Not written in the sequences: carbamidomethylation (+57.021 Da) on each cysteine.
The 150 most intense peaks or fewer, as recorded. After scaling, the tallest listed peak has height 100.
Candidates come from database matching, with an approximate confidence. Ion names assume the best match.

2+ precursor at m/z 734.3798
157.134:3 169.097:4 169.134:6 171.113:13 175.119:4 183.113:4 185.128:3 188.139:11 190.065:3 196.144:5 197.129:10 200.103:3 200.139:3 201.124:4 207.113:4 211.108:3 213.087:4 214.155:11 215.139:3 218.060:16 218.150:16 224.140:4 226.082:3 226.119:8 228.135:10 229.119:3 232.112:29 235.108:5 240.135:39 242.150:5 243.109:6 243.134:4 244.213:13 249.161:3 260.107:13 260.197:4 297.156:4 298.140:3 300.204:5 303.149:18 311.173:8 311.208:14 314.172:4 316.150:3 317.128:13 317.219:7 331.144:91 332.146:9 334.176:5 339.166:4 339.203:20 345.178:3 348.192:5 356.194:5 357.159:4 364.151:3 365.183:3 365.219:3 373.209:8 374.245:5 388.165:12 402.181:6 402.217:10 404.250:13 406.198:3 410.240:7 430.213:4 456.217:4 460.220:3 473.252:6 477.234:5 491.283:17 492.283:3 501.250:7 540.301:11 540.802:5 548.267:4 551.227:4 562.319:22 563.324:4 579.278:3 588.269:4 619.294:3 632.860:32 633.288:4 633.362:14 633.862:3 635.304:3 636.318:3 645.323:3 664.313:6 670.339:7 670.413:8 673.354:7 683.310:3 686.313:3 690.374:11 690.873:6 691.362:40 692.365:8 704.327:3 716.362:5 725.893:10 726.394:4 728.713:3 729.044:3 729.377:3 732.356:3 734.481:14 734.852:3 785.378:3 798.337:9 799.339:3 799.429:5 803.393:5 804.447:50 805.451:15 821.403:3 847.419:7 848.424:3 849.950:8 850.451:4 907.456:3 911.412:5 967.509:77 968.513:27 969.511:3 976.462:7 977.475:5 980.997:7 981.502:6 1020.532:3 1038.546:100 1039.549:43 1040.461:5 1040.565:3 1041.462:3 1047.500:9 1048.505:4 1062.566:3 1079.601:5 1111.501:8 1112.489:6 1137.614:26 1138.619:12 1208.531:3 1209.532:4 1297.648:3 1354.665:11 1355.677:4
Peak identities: 218.15 [y2 +AK], 317.22 [y3 +V], 404.25 [y4 +S], 491.28 [y5 +S], 562.32 [y6 +A], 691.36 [y7 +E], 804.45 [y8 +I], 967.51 [y9 +Y], 1038.55 [y10 +A], 1137.61 [y11 +V], 1297.65 [y12 +C], 1354.67 [y13 +G], 171.11 [b2 +LG], 331.14 [b3 +C], 430.21 [b4 +V], 501.25 [b5 +A], 664.31 [b6 +Y], 200.14 [y2-H2O], 201.12 [y2-NH3], 673.35 [y7-H2O], 1020.53 [y10-H2O], 303.15 [a3], 402.22 [a4], 473.25 [a5], 636.32 [a6], 190.07 [internal GC-CO], 207.11 [internal AY-CO], 215.14 [internal IE-CO], 218.06 [internal GC], 232.11 [internal CV-CO], 235.11 [internal AY], 243.13 [internal IE], 260.11 [internal CV], 314.17 [internal IEA], 317.13 [internal GCV], 334.18 [internal VAY], 345.18 [internal ASSV], 348.19 [internal AYI], 388.17 [internal GCVA], 406.20 [internal YIE], 477.23 [internal AYIE], 332.15 [b3 13C], 492.28 [y5 13C], 563.32 [y6 13C], 692.37 [y7 13C], 805.45 [y8 13C], 968.51 [y9 13C], 969.51 [y9 13C2], 1039.55 [y10 13C], 1138.62 [y11 13C], 1355.68 [y13 13C]
Suggested sequence: LGCVAYIEASSVAK, 0.99
Modifications: only the fixed ones
Formula: C64H106N16O21S
Calculated mass: 1466.7439 Da
Share of listed intensity explained: 58%
Cleavages seen: 12 of 13
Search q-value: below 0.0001
Observed mass: 1466.745 Da

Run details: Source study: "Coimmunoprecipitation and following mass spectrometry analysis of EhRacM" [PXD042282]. Organism of origin: Entamoeba histolytica HM-1:IMSS. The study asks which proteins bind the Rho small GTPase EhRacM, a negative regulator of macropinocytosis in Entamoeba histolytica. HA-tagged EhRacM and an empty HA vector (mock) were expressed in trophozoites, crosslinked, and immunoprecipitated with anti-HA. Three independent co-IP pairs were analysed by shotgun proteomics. Sample conditions: strain: HM-1:IMSS; material: trophozoites; genotype: HA-EhRacM overexpression; treatment: DSP crosslinking; medium: BIS medium; extract: anti-HA co-immunoprecipitation eluate. The peptides come from proteins digested with trypsin. The data come from Orbitrap Fusion Lumos.